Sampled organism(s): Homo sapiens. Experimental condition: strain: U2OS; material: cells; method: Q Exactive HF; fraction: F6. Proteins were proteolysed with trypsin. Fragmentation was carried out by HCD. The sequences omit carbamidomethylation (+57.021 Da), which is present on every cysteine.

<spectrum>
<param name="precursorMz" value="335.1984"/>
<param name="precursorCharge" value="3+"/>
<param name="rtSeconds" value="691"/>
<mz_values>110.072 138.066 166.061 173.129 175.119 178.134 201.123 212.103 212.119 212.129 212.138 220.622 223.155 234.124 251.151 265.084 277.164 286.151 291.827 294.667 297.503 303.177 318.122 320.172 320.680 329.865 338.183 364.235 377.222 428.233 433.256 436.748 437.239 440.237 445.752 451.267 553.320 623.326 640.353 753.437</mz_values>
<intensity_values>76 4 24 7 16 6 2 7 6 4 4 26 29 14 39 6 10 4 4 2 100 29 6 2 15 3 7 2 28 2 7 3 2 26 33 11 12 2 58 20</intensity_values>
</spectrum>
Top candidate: IHLSIHQR (firm)
Modifications: none; Elemental formula: C44H74N16O11; Calculated monoisotopic mass: 1002.5723 Da; Error: +1.1 ppm; Intensity explained: 86%; Protein match: Zinc finger protein 69 homolog B (ZFP69B, Q9UJL9); Precursor neutral mass: 1002.573 Da; Stretches of unproven order: none
Ion assignments: 110.072 is immonium H, 173.129 is int LS-28, 175.119 is y1, 201.123 is int LS, 220.622 is y3^2, 223.155 is a2, 251.151 is b2, 277.164 is y4^2, 286.151 is y2-17, 297.503 is y7^3, 303.177 is y2, 320.172 is int HLS-18, 320.680 is y5^2, 338.183 is int HLS, 364.235 is b3, 377.222 is y6^2, 433.256 is b4-18, 436.748 is y7-18^2, 437.239 is y7-17^2, 440.237 is y3, 445.752 is y7^2, 451.267 is b4, 553.320 is y4, 623.326 is y5-17, 640.353 is y5, 753.437 is y6